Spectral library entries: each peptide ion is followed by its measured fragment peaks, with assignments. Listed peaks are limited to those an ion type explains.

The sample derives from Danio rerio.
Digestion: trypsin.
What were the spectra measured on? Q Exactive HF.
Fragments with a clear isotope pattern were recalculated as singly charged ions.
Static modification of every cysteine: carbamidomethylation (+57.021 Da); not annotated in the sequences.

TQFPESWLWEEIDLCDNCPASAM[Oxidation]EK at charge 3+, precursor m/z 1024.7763
229.119 | 6 int. ID
230.114 | 49 b2
314.135 | 8 int. PES
316.132 | 11 int. WE
377.184 | 25 b3
390.109 | 6 int. CDN
423.191 | 17 y3
494.229 | 21 y4
581.264 | 30 y5
652.297 | 5 y6
685.353 | 25 y7-CH4SO
690.306 | 9 b6
749.349 | 100 y7
799.379 | 7 int. PESWLW
845.380 | 9 y8-CH4SO
876.390 | 14 b7
909.379 | 12 y8
971.466 | 11 b8-H2O
972.457 | 12 b8-NH3
989.476 | 9 b8
1138.464 | 25 y10
1157.558 | 9 b9-H2O
1298.488 | 48 y11
1526.578 | 13 y13
P(correct): 99%

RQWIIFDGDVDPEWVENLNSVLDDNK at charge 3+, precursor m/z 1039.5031
227.103 | 15 int. PE
228.135 | 5 int. NL
229.120 | 6 int. VE
244.092 | 2 int. EN
261.157 | 8 y2
342.130 | 4 int. DPE
376.185 | 7 y3
413.184 | 7 int. PEW
471.245 | 3 b3
491.207 | 16 y4
512.254 | 7 int. PEWV
584.331 | 11 b4
604.294 | 32 y5
697.415 | 21 b5
703.362 | 5 y6
777.368 | 3 b13-H2O²⁺
786.380 | 7 b13²⁺
790.400 | 16 y7
844.475 | 14 b6
886.431 | 12 y15²⁺
887.420 | 7 y8-NH3
904.438 | 20 y8
959.512 | 27 b7
1017.523 | 19 y9
1114.529 | 6 b9-NH3
1131.560 | 71 b9
1230.616 | 24 b10
1242.588 | 14 y11-H2O
1260.608 | 49 y11
1342.664 | 6 y12-NH3
1345.656 | 100 b11
1359.667 | 31 y12
1545.759 | 8 y13
1571.765 | 24 b13
1771.861 | 11 y15
P(correct): 98%

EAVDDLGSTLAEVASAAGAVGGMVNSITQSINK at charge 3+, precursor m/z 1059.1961
261.156 | 13 y2
300.154 | 4 b3
461.273 | 17 y4
512.201 | 7 b5-H2O
572.308 | 3 y5-NH3
589.332 | 5 y5
625.279 | 3 b6-H2O
643.304 | 14 b6
682.309 | 4 b7-H2O
690.380 | 30 y6
700.318 | 4 b7
787.347 | 5 b8
803.462 | 4 y7
890.493 | 10 y8
1001.477 | 6 b10
1004.534 | 38 y9
1072.518 | 8 b11
1103.610 | 24 y10
1183.543 | 5 b12-H2O
1201.558 | 24 b12
1234.631 | 6 y11
1291.672 | 31 y12
1300.624 | 14 b13
1331.660 | 5 y13-NH3
1348.690 | 100 y13
1371.663 | 11 b14
1440.693 | 14 b15-H2O
1447.747 | 22 y14
1518.787 | 3 y15
1575.799 | 15 y16
1646.840 | 9 y17
P(correct): 99%

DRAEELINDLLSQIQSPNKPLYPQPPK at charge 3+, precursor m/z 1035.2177
216.100 | 1 int. SQ
226.120 | 1 int. PQ
244.167 | 2 y2
340.199 | 1 int. PNK
341.220 | 22 y3
528.753 | 1 b9²⁺
566.332 | 5 y5
639.870 | 1 y11²⁺
683.390 | 1 y12²⁺
713.401 | 2 int. PNKPLY
729.403 | 2 y6
827.424 | 3 b7
939.531 | 8 y8
1029.540 | 4 precursor-NH3³⁺
1056.497 | 7 b9
1169.591 | 6 b10
1278.725 | 4 y11
1282.664 | 10 b11
1365.749 | 2 y12
1369.691 | 3 b12
1382.245 | 4 b24²⁺
1493.811 | 2 y13
1497.774 | 3 b13
1610.810 | 2 b14
1611.801 | 3 b14 isotope
1738.914 | 2 b15
1825.918 | 4 b16
2745.393 | 2 b24-H2O
2988.615 | 3 y26
3103.639 | 100 precursor
P(correct): 99%